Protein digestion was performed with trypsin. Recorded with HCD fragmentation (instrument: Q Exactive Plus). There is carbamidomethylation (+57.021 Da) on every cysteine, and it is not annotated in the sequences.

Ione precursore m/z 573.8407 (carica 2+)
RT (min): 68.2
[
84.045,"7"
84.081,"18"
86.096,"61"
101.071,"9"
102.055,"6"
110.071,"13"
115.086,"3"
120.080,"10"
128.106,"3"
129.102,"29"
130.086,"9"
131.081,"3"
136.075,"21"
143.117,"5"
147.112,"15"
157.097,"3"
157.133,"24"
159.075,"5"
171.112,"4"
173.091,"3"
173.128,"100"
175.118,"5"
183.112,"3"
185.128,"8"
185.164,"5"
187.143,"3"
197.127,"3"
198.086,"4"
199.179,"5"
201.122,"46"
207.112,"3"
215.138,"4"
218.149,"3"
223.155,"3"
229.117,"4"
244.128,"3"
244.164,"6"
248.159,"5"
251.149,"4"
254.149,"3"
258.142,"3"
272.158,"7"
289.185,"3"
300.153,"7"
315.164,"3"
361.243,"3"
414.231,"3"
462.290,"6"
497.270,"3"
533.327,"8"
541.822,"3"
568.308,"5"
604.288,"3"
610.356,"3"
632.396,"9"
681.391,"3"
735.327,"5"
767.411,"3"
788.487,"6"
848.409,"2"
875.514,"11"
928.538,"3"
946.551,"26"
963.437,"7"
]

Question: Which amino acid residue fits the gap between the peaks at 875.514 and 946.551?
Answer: The gap amounts to 71.037; the matching residue is alanine (A) at residue mass 71.037.

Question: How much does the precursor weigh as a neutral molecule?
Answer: First m/z − 1.00728, then × 2: 1145.667 Da.

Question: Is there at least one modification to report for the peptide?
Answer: No, nothing to report.

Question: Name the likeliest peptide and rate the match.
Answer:
  TVASGVVATITK [firm]

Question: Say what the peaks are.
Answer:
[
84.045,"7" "n/a"
84.081,"18" "imm(K-NH3)"
86.096,"61" "imm(L/I)"
101.071,"9" "n/a"
102.055,"6" "n/a"
110.071,"13" "n/a"
115.086,"3" "n/a"
120.080,"10" "n/a"
128.106,"3" "n/a"
129.102,"29" "y1-H2O"
130.086,"9" "y1-NH3"
131.081,"3" "internal AS-CO"
136.075,"21" "n/a"
143.117,"5" "internal VA-CO"
147.112,"15" "y1"
157.097,"3" "internal GV"
157.133,"24" "n/a"
159.075,"5" "internal AS"
171.112,"4" "internal VA"
173.091,"3" "internal AT"
173.128,"100" "a2"
175.118,"5" "n/a"
183.112,"3" "b2-H2O"
185.128,"8" "n/a"
185.164,"5" "n/a"
187.143,"3" "internal TI-CO"
197.127,"3" "internal TI-H2O"
198.086,"4" "n/a"
199.179,"5" "n/a"
201.122,"46" "b2"
207.112,"3" "n/a"
215.138,"4" "internal TI"
218.149,"3" "n/a"
223.155,"3" "n/a"
229.117,"4" "n/a"
244.128,"3" "internal SGV"
244.164,"6" "a3"
248.159,"5" "y2"
251.149,"4" "n/a"
254.149,"3" "b3-H2O"
258.142,"3" "internal VAS"
272.158,"7" "b3"
289.185,"3" "n/a"
300.153,"7" "n/a"
315.164,"3" "internal VASG"
361.243,"3" "y3"
414.231,"3" "n/a"
462.290,"6" "y4"
497.270,"3" "b6-H2O"
533.327,"8" "y5"
541.822,"3" "n/a"
568.308,"5" "n/a"
604.288,"3" "n/a"
610.356,"3" "n/a"
632.396,"9" "y6"
681.391,"3" "n/a"
735.327,"5" "n/a"
767.411,"3" "n/a"
788.487,"6" "y8"
848.409,"2" "n/a"
875.514,"11" "y9"
928.538,"3" "y10-H2O"
946.551,"26" "y10"
963.437,"7" "n/a"
]